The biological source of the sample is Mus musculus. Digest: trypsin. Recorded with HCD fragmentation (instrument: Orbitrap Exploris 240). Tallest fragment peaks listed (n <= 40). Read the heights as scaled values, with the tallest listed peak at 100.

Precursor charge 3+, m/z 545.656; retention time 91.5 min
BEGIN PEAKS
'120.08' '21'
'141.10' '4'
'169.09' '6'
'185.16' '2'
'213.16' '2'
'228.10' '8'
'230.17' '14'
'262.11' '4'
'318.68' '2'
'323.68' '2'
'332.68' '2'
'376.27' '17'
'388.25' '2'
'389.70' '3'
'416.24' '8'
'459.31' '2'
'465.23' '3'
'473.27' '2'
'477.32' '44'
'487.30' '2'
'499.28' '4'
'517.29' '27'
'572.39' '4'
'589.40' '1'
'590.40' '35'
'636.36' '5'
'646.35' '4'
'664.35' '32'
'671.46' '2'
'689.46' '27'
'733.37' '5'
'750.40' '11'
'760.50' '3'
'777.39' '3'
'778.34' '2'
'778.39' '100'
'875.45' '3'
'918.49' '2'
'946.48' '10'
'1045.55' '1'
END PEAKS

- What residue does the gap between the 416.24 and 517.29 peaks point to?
  The gap comes to 101.05. The residue that fits is threonine (T), residue mass 101.05.

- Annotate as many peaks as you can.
  376.27 = y1 +K[TMT6plex], 477.32 = y2 +T, 590.40 = y3 +L, 689.46 = y4 +V, 760.50 = y5 +A, 416.24 = b1 +[TMT6plex]-W, 517.29 = b2 +T, 664.35 = b3 +F, 778.39 = b4 +N, 875.45 = b5 +P, 946.48 = b6 +A, 1045.55 = b7 +V, 459.31 = y2-H2O, 572.39 = y3-H2O, 671.46 = y4-H2O, 499.28 = b2-H2O, 646.35 = b3-H2O, 388.25 = a1, 636.36 = a3, 750.40 = a4, 918.49 = a6, 141.10 = int. PA-CO, 169.09 = int. PA, 185.16 = int. VL-CO, 213.16 = int. VL, 262.11 = int. FN, 120.08 = Imm-F, 230.17 = intact tag

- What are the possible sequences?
  [TMT6plex]-WTFNPAVLTK[TMT6plex]
Est. probability: 99%